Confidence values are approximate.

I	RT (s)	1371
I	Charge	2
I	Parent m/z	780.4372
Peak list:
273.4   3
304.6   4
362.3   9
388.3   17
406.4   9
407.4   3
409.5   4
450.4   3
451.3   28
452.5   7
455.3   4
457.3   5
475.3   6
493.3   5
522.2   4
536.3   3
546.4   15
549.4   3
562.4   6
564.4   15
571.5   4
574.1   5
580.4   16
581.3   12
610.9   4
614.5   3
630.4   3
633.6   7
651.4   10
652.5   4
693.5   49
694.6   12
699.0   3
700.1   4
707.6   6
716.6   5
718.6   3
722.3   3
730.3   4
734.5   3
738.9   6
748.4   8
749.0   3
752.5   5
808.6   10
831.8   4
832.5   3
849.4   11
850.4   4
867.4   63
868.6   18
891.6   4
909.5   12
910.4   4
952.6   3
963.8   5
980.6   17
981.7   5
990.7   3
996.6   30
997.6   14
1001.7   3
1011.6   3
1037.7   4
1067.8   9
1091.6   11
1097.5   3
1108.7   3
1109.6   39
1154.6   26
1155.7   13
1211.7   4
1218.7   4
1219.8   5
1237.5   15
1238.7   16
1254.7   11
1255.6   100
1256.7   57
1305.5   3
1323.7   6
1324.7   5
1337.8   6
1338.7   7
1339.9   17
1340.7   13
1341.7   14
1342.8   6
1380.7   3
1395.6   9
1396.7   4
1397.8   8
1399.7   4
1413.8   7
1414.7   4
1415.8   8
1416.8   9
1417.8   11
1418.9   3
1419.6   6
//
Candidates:
1. (itraq8)-TSASTDIEK(itraq8) (0.99)
Elemental formula: C52[13C]14H114N16[15N]2O24; Explained intensity: 48%; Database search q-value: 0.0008; Precursor neutral mass: 1558.860 Da
Ion assignments:
y1 451.3
y2 580.4
y3 693.5
y4 808.6
y5 909.5
y5(2+) 455.3
y6 996.6
y7 1067.8
y8 1154.6
b1 406.4
b2 493.3
b3 564.4
b4 651.4
b5 752.5
b6 867.4
b7 980.6
b8 1109.6
y2-H2O 562.4
y5-H2O 891.6
b2-H2O 475.3
b3-H2O 546.4
b6-H2O 849.4
b8-H2O 1091.6
a3 536.3
a7 952.6
b1 iso1 407.4
y1 iso1 452.5
b4 iso1 652.5
y3 iso1 694.6
b6-H2O iso1 850.4
b6 iso1 868.6
y5 iso1 910.4
b7 iso1 981.7
y6 iso1 997.6
y8 iso1 1155.7

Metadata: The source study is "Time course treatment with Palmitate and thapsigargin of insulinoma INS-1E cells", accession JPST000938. Sampled organism(s): Rattus rattus. Conditions of this sample: material: INS-1E insulinoma cells; strain: INS-1E. Protease for the digest: trypsin. Acquisition: CID on LTQ Orbitrap Velos. Fragment masses are of low resolution, good to about 0.5 m/z.